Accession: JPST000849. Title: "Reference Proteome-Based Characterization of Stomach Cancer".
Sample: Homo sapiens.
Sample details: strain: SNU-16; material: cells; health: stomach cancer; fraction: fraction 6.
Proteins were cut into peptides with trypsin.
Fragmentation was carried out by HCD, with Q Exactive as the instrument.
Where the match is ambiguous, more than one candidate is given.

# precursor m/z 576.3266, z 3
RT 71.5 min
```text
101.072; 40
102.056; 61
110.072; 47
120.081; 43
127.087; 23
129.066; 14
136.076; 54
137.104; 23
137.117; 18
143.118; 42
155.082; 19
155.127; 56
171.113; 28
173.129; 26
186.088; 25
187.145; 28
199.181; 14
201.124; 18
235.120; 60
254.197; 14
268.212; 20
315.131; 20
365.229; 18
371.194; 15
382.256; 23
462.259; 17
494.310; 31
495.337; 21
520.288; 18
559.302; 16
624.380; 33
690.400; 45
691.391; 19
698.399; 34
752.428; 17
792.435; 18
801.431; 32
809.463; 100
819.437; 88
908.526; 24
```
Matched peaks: 101.072 is imm Q; 102.056 is imm E; 110.072 is imm H; 137.117 is y1-H2O; 143.118 is internal LG-CO; 155.127 is y1; 171.113 is internal LG; 186.088 is internal GQ; 235.120 is b2; 254.197 is y2; 315.131 is internal GQE; 365.229 is y3-NH3; 371.194 is internal QEI; 382.256 is y3; 495.337 is y4; 520.288 is b5; 559.302 is b6-H2O; 624.380 is y5; 690.400 is b7; 752.428 is y6; 792.435 is y7-NH3; 801.431 is b8-H2O; 809.463 is y7; 819.437 is b8; 908.526 is y8
Top candidate: HPTALGLEVGQEIQVK(+8.01)
Confidence: 0.99
Elemental formula: C70[13C]6H127N19[15N]2O24
Theoretical neutral mass: 1725.9505 Da
Error: +4.3 ppm
Backbone bonds with an ion: 11 of 15
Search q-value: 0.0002
Source protein: Polyribonucleotide nucleotidyltransferase 1, mitochondrial (PNPT1, Q8TCS8)
Precursor neutral mass: 1725.958 Da